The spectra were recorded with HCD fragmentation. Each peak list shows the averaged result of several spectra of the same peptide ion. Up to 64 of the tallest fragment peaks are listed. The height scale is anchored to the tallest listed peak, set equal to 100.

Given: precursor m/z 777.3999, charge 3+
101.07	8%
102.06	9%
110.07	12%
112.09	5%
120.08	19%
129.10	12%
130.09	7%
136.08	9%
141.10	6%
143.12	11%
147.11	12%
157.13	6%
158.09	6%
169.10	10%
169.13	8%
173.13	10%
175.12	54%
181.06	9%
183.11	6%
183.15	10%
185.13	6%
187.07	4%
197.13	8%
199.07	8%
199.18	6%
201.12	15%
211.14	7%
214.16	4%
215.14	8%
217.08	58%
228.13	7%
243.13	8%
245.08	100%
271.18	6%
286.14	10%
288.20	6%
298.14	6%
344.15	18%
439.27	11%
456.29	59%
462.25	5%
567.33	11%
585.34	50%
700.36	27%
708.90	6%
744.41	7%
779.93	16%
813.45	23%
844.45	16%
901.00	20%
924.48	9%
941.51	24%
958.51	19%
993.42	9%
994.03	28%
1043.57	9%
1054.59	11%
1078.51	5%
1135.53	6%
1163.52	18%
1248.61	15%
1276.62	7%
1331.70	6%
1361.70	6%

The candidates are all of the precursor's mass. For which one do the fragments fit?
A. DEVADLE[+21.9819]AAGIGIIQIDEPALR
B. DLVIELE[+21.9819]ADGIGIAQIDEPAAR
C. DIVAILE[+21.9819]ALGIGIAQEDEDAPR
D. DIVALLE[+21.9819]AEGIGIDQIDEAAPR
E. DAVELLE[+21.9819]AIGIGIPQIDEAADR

A

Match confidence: almost certain, 99%
Peak labels: {"Imm-Q": 101.07, "Imm-E": 102.06, "Imm-R-NH3": 112.09, "internal PA-CO": 141.10, "internal AL-CO": 157.13, "y1-NH3": 158.09, "internal PA": 169.10, "y1": 175.12, "internal AL": 185.13, "internal AD": 187.07, "a2": 217.08, "internal GIG": 228.13, "b2": 245.08, "y2-NH3": 271.18, "internal VAD": 286.14, "y2": 288.20, "internal EPA": 298.14, "b3": 344.15, "y4-NH3": 439.27, "y4": 456.29, "y8-H2O++": 462.25, "y5-H2O": 567.33, "y5": 585.34, "y6": 700.36, "y7": 813.45, "y16++": 844.45, "y17++": 901.00, "y8-NH3": 924.48, "y8": 941.51, "y18++": 958.51, "b10": 993.42, "y19++": 994.03, "y20++": 1043.57, "y9": 1054.59, "a12": 1135.53, "b12": 1163.52, "a13": 1248.61, "b13": 1276.62}